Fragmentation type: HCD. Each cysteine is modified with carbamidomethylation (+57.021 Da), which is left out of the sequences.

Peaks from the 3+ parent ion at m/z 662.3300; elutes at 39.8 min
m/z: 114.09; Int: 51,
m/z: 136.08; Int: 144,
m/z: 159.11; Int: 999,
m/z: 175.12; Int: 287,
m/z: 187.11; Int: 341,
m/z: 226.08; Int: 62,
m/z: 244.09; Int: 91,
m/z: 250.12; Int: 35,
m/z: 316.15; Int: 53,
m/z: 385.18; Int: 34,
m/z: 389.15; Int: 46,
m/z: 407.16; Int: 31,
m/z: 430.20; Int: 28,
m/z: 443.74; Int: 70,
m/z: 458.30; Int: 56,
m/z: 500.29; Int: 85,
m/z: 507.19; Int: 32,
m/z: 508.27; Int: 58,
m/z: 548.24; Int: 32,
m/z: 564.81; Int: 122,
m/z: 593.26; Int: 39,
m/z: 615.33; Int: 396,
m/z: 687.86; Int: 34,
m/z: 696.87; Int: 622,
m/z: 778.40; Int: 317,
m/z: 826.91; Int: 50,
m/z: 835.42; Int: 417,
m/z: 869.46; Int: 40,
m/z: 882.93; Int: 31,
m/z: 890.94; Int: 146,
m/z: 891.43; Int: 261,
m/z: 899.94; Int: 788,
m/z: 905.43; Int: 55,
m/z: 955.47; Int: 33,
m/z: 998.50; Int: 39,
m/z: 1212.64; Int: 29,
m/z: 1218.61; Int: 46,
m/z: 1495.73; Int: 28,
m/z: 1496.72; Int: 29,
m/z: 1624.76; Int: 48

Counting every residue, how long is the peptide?
The peptide has 16 residues.

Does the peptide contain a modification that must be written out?
No reportable modification.

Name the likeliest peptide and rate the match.
SVENYYTLETERPLDR
Estimated confidence: 99%
Other possibilities: none found

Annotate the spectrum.
175.12: y1, 500.29: y4, 443.74: y7^2, 508.27: y8^2, 564.81: y9^2, 615.33: y10^2, 696.87: y11^2, 778.40: y12^2, 835.42: y13^2, 899.94: y14^2, 187.11: b2, 316.15: b3, 430.20: b4, 869.46: y7-NH3, 998.50: y8-NH3, 1212.64: y10-NH3, 687.86: y11-H2O^2, 826.91: y13-NH3^2, 890.94: y14-H2O^2, 891.43: y14-NH3^2, 159.11: a2, 226.08: int. EN-H2O, 244.09: int. EN, 389.15: int. ENY-H2O, 407.16: int. ENY, 136.08: Imm-Y

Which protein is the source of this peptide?
Protocadherin beta-11 (PCDHB11, Q9Y5F2), residues 396 to 411.

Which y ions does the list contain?
y1, y4, y7, y8, y9, y10, y11, y12, y13 and y14.